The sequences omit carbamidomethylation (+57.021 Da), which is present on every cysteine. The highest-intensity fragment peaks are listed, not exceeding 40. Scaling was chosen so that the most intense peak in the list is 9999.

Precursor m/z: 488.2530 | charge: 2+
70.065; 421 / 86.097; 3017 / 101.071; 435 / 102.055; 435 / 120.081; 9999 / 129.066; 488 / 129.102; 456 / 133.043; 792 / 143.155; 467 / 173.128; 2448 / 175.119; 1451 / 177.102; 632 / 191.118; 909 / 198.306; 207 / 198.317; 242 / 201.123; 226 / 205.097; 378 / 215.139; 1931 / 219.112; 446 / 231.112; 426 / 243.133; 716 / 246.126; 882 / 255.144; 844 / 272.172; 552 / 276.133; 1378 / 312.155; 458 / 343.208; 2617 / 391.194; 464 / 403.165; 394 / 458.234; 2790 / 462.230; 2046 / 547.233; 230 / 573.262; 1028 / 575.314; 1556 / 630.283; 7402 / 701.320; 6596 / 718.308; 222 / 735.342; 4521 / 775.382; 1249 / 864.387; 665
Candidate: TVEDIAAEK (prob. 0.60); another sequence or form (prob. 0.40)
Neutral mass: 974.491 Da
Identified fragments: 86.097 is imm L/I; 173.128 is a2; 775.382 is y7; 312.155 is b3-H2O; 129.102 is y1-H2O; 102.055 is imm E; 201.123 is b2
Probably co-isolated: LECIATDR/2 at m/z 489.24, with 175.119 is y1; 243.133 is b2; 391.194 is y3; 403.165 is b3; 462.230 is y4; 575.314 is y5; 735.342 is y6; 864.387 is y7

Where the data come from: The sample material stems from Schistosoma mansoni. Experimental condition: material: esophageal fragment of adult worm; time: adult, 45 days after mouse infection. The protein sample was treated with trypsin for digestion. Data were collected on Q Exactive HF.